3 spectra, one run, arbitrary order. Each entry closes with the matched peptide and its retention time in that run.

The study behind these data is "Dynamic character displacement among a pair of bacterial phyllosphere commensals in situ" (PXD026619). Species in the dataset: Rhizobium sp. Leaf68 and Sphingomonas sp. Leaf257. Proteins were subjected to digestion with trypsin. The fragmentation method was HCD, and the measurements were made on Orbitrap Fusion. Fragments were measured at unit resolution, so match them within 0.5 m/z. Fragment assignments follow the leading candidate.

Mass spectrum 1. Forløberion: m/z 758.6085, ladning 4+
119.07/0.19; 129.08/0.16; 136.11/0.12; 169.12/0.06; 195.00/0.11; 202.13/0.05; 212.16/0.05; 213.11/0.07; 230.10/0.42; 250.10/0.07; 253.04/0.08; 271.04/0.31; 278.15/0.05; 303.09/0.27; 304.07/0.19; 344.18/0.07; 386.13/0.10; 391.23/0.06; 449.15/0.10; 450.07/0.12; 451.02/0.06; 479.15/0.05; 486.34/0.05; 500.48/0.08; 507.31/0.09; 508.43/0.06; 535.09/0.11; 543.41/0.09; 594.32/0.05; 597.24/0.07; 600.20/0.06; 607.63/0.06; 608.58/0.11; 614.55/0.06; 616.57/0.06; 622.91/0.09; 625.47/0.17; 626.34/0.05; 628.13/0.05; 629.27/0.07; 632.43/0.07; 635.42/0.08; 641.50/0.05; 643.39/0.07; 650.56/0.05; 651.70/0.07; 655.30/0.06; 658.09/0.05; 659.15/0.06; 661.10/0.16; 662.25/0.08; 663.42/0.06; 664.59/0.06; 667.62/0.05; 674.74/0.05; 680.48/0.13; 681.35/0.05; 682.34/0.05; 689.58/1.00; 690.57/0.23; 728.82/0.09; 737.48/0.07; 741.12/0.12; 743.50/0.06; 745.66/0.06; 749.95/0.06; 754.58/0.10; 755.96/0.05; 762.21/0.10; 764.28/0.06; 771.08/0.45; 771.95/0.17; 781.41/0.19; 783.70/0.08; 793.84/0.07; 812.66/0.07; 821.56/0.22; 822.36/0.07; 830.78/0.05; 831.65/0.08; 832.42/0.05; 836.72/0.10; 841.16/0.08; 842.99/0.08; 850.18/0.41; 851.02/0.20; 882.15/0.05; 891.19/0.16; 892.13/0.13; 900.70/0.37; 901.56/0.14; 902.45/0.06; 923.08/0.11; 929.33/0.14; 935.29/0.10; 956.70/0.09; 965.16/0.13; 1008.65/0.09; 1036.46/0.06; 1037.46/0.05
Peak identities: 271.04 (y2 +HD) | 386.13 (y3 +D) | 781.41 (y8) | 1036.46 (y11 +PGT) | 625.47 (y13^2 +GR) | 661.10 (y14^2 +A) | 689.58 (y15^2 +G) | 771.08 (y16^2 +Y) | 850.18 (y18^2 +GT) | 900.70 (y19^2 +T) | 965.16 (y20^2 +E) | 1008.65 (y21^2 +S) | 230.10 (b2 +TQ) | 344.18 (b3 +N) | 507.31 (b4 +Y) | 635.42 (b5 +K) | 253.04 (y2-H2O) | 680.48 (y15-H2O^2) | 212.16 (b2-H2O) | 213.11 (b2-NH3) | 202.13 (a2) | 821.56 (y17^2 or b25^3) | 136.11 (immonium Y)
Peptide candidates:
- TQNYKPVANSETGTYGAGRPGTPGGALDHD - confident, 99%
Retention time: 38.0 min

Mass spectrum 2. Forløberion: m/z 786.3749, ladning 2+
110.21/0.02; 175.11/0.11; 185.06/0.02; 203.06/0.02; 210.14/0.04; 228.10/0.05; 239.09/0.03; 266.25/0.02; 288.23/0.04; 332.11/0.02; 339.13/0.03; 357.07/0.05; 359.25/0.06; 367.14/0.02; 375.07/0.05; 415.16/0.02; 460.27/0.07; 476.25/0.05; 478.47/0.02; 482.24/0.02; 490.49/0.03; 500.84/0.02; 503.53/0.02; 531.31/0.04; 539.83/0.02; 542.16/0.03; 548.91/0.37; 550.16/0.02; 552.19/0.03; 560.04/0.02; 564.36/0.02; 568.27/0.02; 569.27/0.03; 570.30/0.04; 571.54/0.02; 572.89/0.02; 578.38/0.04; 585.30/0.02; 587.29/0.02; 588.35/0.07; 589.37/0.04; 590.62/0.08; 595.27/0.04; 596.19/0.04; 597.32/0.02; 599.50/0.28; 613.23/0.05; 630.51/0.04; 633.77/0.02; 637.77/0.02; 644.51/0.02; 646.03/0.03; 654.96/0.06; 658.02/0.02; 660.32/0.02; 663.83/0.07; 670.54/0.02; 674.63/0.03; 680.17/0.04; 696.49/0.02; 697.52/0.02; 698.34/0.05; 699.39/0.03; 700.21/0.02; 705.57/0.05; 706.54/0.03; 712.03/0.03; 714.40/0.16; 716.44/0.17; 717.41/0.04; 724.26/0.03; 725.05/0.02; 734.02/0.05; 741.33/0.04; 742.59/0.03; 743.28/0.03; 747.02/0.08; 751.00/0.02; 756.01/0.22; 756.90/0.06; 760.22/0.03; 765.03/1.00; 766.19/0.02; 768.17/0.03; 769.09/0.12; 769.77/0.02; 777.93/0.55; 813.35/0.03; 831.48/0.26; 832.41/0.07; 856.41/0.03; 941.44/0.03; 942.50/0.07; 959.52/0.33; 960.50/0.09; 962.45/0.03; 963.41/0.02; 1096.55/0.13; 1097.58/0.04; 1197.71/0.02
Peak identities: 175.11 (y1 +R) | 288.23 (y2 +L) | 359.25 (y3 +A) | 460.27 (y4 +T) | 588.35 (y5 +Q) | 716.44 (y6 +Q) | 831.48 (y7 +D) | 959.52 (y8 +Q) | 1096.55 (y9 +H) | 548.91 (y9^2) | 599.50 (y10^2 +T) | 663.83 (y11^2 +E) | 714.40 (y12^2 +T) | 375.07 (b3 +(carb)-TTE) | 476.25 (b4 +T) | 613.23 (b5 +H) | 741.33 (b6 +Q) | 856.41 (b7 +D) | 570.30 (y5-H2O) | 698.34 (y6-H2O) | 813.35 (y7-H2O) | 941.44 (y8-H2O) | 942.50 (y8-NH3) | 228.10 (b2-H2O) | 357.07 (b3-H2O) | 595.27 (b5-H2O) | 724.26 (b6-NH3) | 110.21 (immonium H) | 717.41 (y6 M+1) | 832.41 (y7 M+1) | 960.50 (y8 M+1) | 1097.58 (y9 M+1)
Peptide candidates:
- (carb)-TTETHQDQQTALR - fairly confident, 90%
Retention time: 19.1 min

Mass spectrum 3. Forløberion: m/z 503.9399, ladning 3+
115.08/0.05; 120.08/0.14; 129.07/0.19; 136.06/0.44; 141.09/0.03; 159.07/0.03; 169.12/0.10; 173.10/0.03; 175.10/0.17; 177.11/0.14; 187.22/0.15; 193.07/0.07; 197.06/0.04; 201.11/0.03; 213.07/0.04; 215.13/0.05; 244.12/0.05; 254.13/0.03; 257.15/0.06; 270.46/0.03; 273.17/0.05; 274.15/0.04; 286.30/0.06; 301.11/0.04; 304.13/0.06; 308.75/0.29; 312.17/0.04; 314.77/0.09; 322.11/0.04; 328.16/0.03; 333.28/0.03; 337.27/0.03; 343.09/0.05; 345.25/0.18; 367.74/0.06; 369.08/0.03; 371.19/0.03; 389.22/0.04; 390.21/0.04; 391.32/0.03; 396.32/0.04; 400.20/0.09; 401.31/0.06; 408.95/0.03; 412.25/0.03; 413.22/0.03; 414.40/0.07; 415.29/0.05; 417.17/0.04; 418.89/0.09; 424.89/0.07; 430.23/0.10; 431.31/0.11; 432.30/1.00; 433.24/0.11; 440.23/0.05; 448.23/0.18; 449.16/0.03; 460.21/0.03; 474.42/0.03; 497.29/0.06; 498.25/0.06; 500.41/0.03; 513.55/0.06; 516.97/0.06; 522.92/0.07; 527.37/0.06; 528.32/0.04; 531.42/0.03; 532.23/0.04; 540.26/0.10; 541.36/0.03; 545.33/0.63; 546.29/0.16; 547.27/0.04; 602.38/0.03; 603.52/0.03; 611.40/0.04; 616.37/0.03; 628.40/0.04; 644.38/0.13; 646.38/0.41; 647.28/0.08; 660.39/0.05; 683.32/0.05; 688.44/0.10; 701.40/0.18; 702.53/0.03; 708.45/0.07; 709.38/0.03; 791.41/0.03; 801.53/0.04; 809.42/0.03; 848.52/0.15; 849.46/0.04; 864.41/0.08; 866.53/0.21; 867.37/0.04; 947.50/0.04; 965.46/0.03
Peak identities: 175.10 (y1 +R) | 345.25 (y3 +AV) | 432.30 (y4 +S) | 646.38 (y6 +TL) | 809.42 (y7 +Y) | 866.53 (y8 +G) | 333.28 (b3 +GFK) | 448.23 (b4 +D) | 644.38 (b6 +PV) | 701.40 (b7 +G) | 864.41 (b8 +Y) | 965.46 (b9 +T) | 540.26 (b10^2 +L) | 628.40 (y6-H2O) | 848.52 (y8-H2O) | 430.23 (b4-H2O) | 431.31 (b4-NH3) | 177.11 (a2) | 545.33 (y5 or b5) | 120.08 (immonium F) | 136.06 (immonium Y) | 433.24 (y4 M+1) | 449.16 (b4 M+1) | 647.28 (y6 M+1) | 702.53 (b7 M+1) | 867.37 (y8 M+1)
Peptide candidates:
- GFKDPVGYTLSAVR - confident, 99%
Retention time: 64.8 min